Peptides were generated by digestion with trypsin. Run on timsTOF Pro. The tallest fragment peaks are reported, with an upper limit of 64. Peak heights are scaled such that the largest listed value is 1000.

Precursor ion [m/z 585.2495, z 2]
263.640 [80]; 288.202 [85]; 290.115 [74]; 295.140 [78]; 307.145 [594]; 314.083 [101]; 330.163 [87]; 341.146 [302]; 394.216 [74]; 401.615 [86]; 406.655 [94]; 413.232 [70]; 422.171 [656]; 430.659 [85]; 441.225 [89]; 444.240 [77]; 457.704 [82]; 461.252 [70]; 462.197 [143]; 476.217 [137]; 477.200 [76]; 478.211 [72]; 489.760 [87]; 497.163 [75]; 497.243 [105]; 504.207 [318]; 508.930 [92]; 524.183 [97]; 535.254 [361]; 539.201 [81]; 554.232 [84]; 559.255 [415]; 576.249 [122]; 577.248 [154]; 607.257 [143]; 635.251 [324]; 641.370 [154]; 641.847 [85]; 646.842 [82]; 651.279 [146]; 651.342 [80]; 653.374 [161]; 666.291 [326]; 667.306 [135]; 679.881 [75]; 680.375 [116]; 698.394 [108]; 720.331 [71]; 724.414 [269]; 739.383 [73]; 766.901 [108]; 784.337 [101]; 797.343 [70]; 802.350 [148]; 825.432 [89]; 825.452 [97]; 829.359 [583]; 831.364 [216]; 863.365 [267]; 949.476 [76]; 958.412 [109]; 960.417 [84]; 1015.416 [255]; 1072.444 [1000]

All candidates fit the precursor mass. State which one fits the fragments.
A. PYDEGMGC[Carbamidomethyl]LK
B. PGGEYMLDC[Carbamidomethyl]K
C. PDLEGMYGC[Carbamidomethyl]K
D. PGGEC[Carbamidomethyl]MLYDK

Option B: PGGEYMLDC[Carbamidomethyl]K.

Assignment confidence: high, 99%
Assigned peaks:
290.115	y2-NH3
307.145	y2
341.146	b4
422.171	y3
476.217	a5
504.207	b5
535.254	y4
576.249	precursor-H2O^2+
607.257	a6
635.251	b6
666.291	y5
829.359	y6
863.365	b8
958.412	y7
1015.416	y8
1072.444	y9